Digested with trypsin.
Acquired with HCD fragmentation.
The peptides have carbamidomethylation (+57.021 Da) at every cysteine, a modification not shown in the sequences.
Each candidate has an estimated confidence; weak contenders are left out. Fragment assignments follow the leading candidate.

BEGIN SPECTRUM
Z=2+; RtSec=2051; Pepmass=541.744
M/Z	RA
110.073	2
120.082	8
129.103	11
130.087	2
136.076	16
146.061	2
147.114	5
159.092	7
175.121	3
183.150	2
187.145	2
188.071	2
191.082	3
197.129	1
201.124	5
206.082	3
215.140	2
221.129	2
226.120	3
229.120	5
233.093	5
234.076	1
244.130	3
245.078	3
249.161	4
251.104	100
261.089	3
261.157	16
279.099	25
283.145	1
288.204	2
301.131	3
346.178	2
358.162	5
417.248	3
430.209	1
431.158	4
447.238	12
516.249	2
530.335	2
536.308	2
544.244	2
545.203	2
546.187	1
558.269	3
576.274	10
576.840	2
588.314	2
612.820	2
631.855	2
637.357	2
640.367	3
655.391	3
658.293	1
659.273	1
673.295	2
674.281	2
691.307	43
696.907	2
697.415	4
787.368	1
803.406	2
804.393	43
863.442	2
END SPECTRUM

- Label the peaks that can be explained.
  147.114  y1 +K
261.157  y2 +N
447.238  y3 +W
691.307  y5 +DQ(deam)
804.393  y6 +I
279.099  b2 +DY
129.103  y1-H2O
130.087  y1-NH3
244.130  y2-NH3
430.209  y3-NH3
558.269  y4-H2O
673.295  y5-H2O
674.281  y5-NH3
787.368  y6-NH3
261.089  b2-H2O
251.104  a2
201.124  ID-CO internal
229.120  ID internal
245.078  DQ(deam) internal
301.131  WN internal
358.162  IDQ(deam) internal
431.158  DQ(deam)W internal
544.244  IDQ(deam)W internal
545.203  DQ(deam)WN internal
136.076  Y immonium
159.092  W immonium

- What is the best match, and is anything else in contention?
  1) DYIDQ(deam)WNK (very strong, 99%)

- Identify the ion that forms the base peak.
  Peak at m/z 251.104, assigned a2: the first 2 residues (DY), charge 1+, minus CO.

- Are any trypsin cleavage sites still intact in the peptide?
  Missed cleavages: none.